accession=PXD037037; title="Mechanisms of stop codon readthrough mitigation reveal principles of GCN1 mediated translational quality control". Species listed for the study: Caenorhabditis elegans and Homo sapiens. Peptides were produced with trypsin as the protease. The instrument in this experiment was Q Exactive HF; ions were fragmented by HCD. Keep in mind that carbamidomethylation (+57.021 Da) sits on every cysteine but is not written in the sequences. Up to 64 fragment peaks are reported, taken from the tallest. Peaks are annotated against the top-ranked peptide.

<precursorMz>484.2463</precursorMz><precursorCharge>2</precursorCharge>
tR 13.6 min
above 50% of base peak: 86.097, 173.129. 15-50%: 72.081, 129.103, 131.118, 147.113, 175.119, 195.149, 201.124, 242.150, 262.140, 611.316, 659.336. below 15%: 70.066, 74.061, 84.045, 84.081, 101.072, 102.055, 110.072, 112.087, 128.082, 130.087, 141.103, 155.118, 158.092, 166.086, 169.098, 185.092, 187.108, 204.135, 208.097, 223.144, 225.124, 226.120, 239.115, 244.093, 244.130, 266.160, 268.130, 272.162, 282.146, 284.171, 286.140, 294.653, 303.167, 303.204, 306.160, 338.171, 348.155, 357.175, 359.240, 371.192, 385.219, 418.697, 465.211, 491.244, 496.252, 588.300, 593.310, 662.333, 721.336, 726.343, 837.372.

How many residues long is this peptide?
It contains 8 residues.

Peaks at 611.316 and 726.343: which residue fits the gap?
The interval measures 115.027 and matches aspartate (D), residue mass 115.027.

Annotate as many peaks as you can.
- y1+ +K, 147.113
- y2+ +H, 284.171
- y3+ +T, 385.219
- y5+ +PE, 611.316
- y5++, 306.160
- y6+ +D, 726.343
- b2+ +LQ, 242.150
- b3+ +D, 357.175
- y1-H2O+, 129.103
- y1-NH3+, 130.087
- y2-H2O+, 266.160
- y4-H2O+, 496.252
- y5-H2O+, 593.310
- y7-NH3+, 837.372
- y7-H2O++, 418.697
- b2-NH3+, 225.124
- internal PETH, 465.211
- P immonium, 70.066
- T immonium, 74.061
- E-H2O immonium, 84.045
- K-NH3 immonium, 84.081
- L/I immonium, 86.097
- Q immonium, 101.072
- E immonium, 102.055
- H immonium, 110.072

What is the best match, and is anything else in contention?
#1 LQDPETHK, confident, 99%

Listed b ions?
b2 and b3.

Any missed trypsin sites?
No missed sites.

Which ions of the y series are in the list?
y1, y2, y3, y5 and y6.

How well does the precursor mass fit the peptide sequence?
Compared with the calculated m/z (484.2458), the error amounts to +1.0 ppm.